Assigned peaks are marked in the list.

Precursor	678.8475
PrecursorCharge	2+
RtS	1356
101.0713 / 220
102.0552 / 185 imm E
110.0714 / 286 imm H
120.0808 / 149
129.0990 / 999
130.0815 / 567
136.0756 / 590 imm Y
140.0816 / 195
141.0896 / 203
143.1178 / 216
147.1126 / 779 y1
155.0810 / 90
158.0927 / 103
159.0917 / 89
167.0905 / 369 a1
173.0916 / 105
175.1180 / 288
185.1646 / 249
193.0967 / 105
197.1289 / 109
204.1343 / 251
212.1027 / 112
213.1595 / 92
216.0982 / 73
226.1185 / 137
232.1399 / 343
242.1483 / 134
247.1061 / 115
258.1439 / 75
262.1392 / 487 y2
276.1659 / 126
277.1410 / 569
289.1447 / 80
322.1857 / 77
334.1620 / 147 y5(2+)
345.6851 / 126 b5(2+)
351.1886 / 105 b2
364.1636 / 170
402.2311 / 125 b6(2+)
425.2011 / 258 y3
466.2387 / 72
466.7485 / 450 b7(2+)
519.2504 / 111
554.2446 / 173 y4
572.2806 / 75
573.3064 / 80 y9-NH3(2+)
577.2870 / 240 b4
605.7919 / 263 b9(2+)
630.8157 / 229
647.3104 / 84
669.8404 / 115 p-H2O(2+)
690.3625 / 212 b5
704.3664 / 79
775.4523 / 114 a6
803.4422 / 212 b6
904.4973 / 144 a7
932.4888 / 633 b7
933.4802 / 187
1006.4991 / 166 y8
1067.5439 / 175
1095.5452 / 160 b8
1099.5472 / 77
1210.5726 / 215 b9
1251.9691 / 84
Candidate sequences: {"H[+57.0215]RPELIEYDK": "possible", "[+57.0215]-HRPELIEYDK": "unlikely"}
Observed mass: 1355.680 Da

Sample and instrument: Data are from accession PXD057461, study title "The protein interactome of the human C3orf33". Organism of origin: Homo sapiens. Experimental condition: strain: U2OS; material: cells; genotype: stable expression of 3xFlag-tagged C3orf33; treatment: anti-Flag affinity purification; medium: DMEM high glucose with 10% FBS; extract: anti-Flag bead eluate (3xFlag peptide competition). For digestion, trypsin was used. For these measurements the instrument was Q Exactive.